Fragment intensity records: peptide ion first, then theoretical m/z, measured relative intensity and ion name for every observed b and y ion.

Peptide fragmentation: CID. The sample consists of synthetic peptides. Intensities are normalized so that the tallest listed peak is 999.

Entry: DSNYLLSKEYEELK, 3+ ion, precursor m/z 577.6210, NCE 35
195.123   1 <y3^2+>
203.066   48 <b2>
260.197   41 <y2>
317.109   20 <b3>
341.176   20 <y5^2+>
389.239   14 <y3>
405.698   3 <y6^2+>
461.237   25 <b8^2+>
469.745   85 <y7^2+>
480.173   59 <b4>
513.261   262 <y8^2+>
518.282   99 <y4>
525.759   34 <b9^2+>
569.803   278 <y9^2+>
593.257   30 <b5>
607.290   13 <b10^2+>
626.345   275 <y10^2+>
671.812   26 <b11^2+>
681.345   129 <y5>
706.341   43 <b6>
707.877   267 <y11^2+>
736.333   22 <b12^2+>
764.898   999 <y12^2+>
792.875   21 <b13^2+>
793.373   34 <b7>
808.414   43 <y13^2+>
810.388   120 <y6>
921.468   8 <b8>
938.483   2 <y7>
1025.515   20 <y8>
1050.510   14 <b9>
1138.599   1 <y9>
1213.573   1 <b10>
1342.616   2 <b11>
1471.659   1 <b12>

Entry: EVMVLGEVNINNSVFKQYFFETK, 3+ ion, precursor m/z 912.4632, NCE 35
336.174   2 <y5^2+>
360.159   20 <b3>
377.203   1 <y3>
459.227   42 <b4>
524.271   7 <y4>
545.782   8 <y8^2+>
572.311   63 <b5>
619.316   15 <y9^2+>
629.333   22 <b6>
668.850   8 <y10^2+>
671.340   9 <y5>
712.366   14 <y11^2+>
758.375   22 <b7>
769.388   14 <y12^2+>
826.409   69 <y13^2+>
834.403   11 <y6>
857.444   39 <b8>
882.951   55 <y14^2+>
887.464   49 <b16^2+>
939.973   167 <y15^2+>
962.462   8 <y7>
971.487   7 <b9>
989.507   199 <y16^2+>
1033.025   6 <b18^2+>
1054.028   111 <y17^2+>
1082.539   999 <y18^2+>
1084.571   27 <b10>
1090.557   9 <y8>
1139.081   583 <y19^2+>
1180.093   2 <b20^2+>
1188.615   143 <y20^2+>
1198.614   12 <b11>
1237.625   13 <y9>
1244.615   11 <b21^2+>
1254.136   104 <y21^2+>
1295.138   4 <b22^2+>
1303.670   2 <y22^2+>
1312.657   3 <b12>
1336.694   3 <y10>
1399.689   2 <b13>
1423.726   1 <y11>
1498.757   3 <b14>
1651.812   2 <y13>
1764.896   1 <y14>
1773.920   1 <b16>

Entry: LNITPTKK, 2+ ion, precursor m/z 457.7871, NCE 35
147.113   99 <y1>
228.134   820 <b2>
237.158   36 <y4^2+>
275.208   49 <y2>
341.218   278 <b3>
344.224   149 <y6^2+>
376.255   112 <y3>
401.245   569 <y7^2+>
442.266   419 <b4>
473.308   478 <y4>
539.319   78 <b5>
574.356   999 <y5>
640.366   63 <b6>
687.440   940 <y6>
768.461   142 <b7>
801.483   106 <y7>

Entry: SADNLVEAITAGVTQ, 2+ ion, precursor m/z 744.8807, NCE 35
248.124   68 <y2>
274.103   1 <b3>
347.193   4 <y3>
388.146   10 <b4>
404.214   82 <y4>
475.251   45 <y5>
501.230   30 <b5>
576.299   999 <y6>
600.299   108 <b6>
689.383   153 <y7>
729.341   92 <b7>
760.420   121 <y8>
800.378   100 <b8>
889.463   238 <y9>
913.463   813 <b9>
988.531   56 <y10>
1014.510   51 <b10>
1085.547   100 <b11>
1101.615   7 <y11>
1142.569   8 <b12>
1215.658   5 <y12>
1241.637   97 <b13>
1330.685   1 <y13>
1342.685   31 <b14>

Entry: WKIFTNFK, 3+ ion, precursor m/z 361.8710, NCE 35
147.113   29 <y1>
158.094   88 <b2^2+>
204.616   32 <y3^2+>
255.140   145 <y4^2+>
288.171   88 <b4^2+>
294.181   141 <y2>
315.182   60 <b2>
328.674   98 <y5^2+>
338.694   189 <b5^2+>
385.216   76 <y6^2+>
395.716   35 <b6^2+>
408.224   432 <y3>
428.266   93 <b3>
449.263   999 <y7^2+>
509.272   374 <y4>
575.334   52 <b4>
656.340   57 <y5>
676.382   11 <b5>
769.424   37 <y6>
790.425   10 <b6>

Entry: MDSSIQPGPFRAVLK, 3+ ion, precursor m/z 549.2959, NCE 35
180.136   1 <y3^2+>
247.075   126 <b2>
260.197   20 <y2>
334.107   25 <b3>
359.265   14 <y3>
367.240   15 <y6^2+>
421.139   25 <b4>
430.302   53 <y4>
444.277   28 <y8^2+>
492.803   226 <y9^2+>
534.223   137 <b5>
556.832   98 <y10^2+>
586.404   11 <y5>
608.793   40 <b11^2+>
613.374   241 <y11^2+>
644.311   38 <b12^2+>
662.281   31 <b6>
700.406   999 <y13^2+>
750.387   255 <b14^2+>
757.920   728 <y14^2+>
816.356   3 <b8>
830.525   13 <y7>
887.546   18 <y8>
913.408   3 <b9>
984.599   16 <y9>
1060.477   1 <b10>
1112.657   2 <y10>
1216.578   3 <b11>
1386.683   2 <b13>

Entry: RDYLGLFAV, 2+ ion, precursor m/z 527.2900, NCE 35
189.123   57 <y2>
272.135   6 <b2>
303.156   1 <b5^2+>
336.192   90 <y3>
359.698   6 <b6^2+>
433.232   243 <b7^2+>
435.199   7 <b3>
449.276   9 <y4>
468.751   999 <b8^2+>
506.297   20 <y5>
548.283   32 <b4>
605.304   12 <b5>
619.381   7 <y6>
718.388   188 <b6>
782.445   2 <y7>
865.457   215 <b7>
936.494   120 <b8>

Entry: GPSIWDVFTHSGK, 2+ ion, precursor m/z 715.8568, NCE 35
242.114   49 <b3>
291.166   82 <y3>
355.198   62 <b4>
388.208   4 <y7^2+>
428.225   103 <y4>
529.273   152 <y5>
538.762   82 <y9^2+>
541.277   81 <b5>
570.777   20 <b10^2+>
595.304   225 <y10^2+>
614.293   11 <b11^2+>
638.820   217 <y11^2+>
642.804   31 <b12^2+>
656.304   111 <b6>
676.341   369 <y6>
687.346   583 <y12^2+>
755.372   68 <b7>
775.410   255 <y7>
890.437   598 <y8>
902.441   44 <b8>
1003.488   42 <b9>
1076.516   999 <y9>
1140.547   111 <b10>
1189.600   95 <y10>
1227.579   69 <b11>
1276.632   94 <y11>
1284.601   41 <b12>